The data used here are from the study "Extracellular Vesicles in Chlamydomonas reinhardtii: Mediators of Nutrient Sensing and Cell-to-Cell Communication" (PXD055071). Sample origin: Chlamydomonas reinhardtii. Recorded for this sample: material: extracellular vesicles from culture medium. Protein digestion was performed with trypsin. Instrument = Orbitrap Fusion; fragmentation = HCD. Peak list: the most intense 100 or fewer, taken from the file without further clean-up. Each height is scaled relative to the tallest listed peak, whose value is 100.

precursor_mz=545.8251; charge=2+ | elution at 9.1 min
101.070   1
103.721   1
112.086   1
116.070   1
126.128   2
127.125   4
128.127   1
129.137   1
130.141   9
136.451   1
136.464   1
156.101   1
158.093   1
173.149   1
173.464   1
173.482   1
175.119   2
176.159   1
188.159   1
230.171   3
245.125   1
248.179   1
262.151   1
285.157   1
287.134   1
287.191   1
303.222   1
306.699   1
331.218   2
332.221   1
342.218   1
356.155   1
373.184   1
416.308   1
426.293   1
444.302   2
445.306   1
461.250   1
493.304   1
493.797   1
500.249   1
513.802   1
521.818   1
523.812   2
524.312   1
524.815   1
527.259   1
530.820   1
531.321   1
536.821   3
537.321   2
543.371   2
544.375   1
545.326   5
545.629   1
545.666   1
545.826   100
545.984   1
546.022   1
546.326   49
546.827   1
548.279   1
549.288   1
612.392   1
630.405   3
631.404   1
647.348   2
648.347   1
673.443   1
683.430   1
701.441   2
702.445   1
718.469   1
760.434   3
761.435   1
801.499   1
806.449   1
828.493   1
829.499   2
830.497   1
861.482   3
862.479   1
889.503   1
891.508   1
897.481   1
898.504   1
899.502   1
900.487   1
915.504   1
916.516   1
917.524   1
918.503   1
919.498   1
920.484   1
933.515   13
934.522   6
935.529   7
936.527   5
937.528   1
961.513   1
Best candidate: [TMT6plex]-TIVSAQSR - confident, 99%
Precursor mass error: +1.0 ppm
Intensity explained: 78%
Measured neutral mass: 1089.636 Da
Marked peaks:
* 101.070 = imm Q
* 112.086 = imm R-NH3
* 126.128 = reporter
* 127.125 = reporter
* 128.127 = reporter
* 129.137 = reporter
* 130.141 = reporter
* 158.093 = y1-NH3+
* 175.119 = y1+
* 230.171 = tag ion
* 245.125 = y2-NH3+
* 262.151 = y2+
* 287.134 = int(SAQ)
* 303.222 = a1+
* 331.218 = b1+
* 332.221 = b1+ isotope
* 373.184 = y3-NH3+
* 416.308 = a2+
* 426.293 = b2-H2O+
* 444.302 = b2+
* 445.306 = b2+ isotope
* 461.250 = y4+
* 536.821 = p-H2O++
* 537.321 = p-H2O++ isotope
* 543.371 = b3+
* 544.375 = b3+ isotope
* 545.826 = p++
* 546.326 = p++ isotope
* 546.827 = p++ 2nd isotope
* 548.279 = y5+
* 549.288 = y5+ isotope
* 612.392 = b4-H2O+
* 630.405 = b4+
* 631.404 = b4+ isotope
* 647.348 = y6+
* 648.347 = y6+ isotope
* 673.443 = a5+
* 683.430 = b5-H2O+
* 701.441 = b5+
* 702.445 = b5+ isotope
* 760.434 = y7+
* 761.435 = y7+ isotope
* 801.499 = a6+
* 829.499 = b6+
* 830.497 = b6+ isotope